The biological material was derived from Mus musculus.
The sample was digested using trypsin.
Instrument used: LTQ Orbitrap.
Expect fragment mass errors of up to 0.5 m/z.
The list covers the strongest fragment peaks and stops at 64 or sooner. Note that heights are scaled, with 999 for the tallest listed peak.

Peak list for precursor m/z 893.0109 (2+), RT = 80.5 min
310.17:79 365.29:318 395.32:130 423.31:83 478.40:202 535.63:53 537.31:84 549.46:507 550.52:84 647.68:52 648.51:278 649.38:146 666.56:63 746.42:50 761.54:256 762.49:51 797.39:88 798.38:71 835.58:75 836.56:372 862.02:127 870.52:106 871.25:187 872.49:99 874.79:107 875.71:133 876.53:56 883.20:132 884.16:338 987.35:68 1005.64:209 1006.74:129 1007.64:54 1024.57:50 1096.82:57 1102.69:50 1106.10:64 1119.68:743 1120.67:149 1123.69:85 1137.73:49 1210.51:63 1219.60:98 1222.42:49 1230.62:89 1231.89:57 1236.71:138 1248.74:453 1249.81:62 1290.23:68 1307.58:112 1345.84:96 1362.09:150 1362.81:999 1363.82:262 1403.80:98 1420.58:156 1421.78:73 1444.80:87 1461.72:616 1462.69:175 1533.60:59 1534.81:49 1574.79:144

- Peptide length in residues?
  The peptide has 16 residues.

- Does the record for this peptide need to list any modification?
  The answer is yes: a heavy SILAC label on R16.

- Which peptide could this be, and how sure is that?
  LPIVNENDELVAIIAR(+6.02)
Posterior probability: 0.99

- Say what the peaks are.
  365.29 y3; 395.32 a4; 423.31 b4; 478.40 y4; 537.31 b5; 549.46 y5; 550.52 y5 M+1; 648.51 y6; 666.56 b6; 761.54 y7; 836.56 y15²⁺; 884.16 prec-H2O²⁺; 1005.64 y9; 1006.74 y9 M+1; 1024.57 b9; 1102.69 y10-NH3; 1119.68 y10; 1120.67 y10 M+1; 1137.73 b10; 1219.60 b11-NH3; 1230.62 y11-H2O; 1236.71 b11; 1248.74 y11; 1249.81 y11 M+1; 1307.58 b12; 1362.81 y12; 1363.82 y12 M+1; 1403.80 b13-NH3; 1444.80 y13-NH3; 1461.72 y13; 1462.69 y13 M+1; 1574.79 y14

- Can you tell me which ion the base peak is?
  mz=1362.81; ion=y12; description=the last 12 residues (NENDELVAIIAR), charge 1+

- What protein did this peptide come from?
  Inosine-5'-monophosphate dehydrogenase 2 (Impdh2, P24547), residues 209 to 224.

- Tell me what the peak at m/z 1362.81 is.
  Ion y12 is the peak at m/z 1362.81: the last 12 residues (NENDELVAIIAR), charge 1+.

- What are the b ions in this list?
  b4, b5, b6, b9, b10, b11 and b12.